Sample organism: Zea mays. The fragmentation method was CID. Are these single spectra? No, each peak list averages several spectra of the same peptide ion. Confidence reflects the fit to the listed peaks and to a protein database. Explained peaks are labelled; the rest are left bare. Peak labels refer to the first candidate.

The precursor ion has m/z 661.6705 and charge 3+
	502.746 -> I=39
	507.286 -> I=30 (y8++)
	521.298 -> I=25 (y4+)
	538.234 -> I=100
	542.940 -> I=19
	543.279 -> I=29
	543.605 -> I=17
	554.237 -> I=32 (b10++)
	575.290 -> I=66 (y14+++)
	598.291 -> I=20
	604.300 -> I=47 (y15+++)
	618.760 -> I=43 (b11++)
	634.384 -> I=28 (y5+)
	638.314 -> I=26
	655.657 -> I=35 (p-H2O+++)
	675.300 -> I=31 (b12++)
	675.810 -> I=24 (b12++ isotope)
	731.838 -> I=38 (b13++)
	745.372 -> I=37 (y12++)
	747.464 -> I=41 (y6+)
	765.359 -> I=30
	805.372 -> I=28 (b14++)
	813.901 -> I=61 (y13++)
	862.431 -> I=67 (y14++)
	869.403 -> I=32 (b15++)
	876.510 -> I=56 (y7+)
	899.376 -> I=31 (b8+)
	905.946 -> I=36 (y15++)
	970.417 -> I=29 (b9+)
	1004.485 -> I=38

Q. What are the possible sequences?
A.
1. ATSPHFEEAHELLFQVK (firm)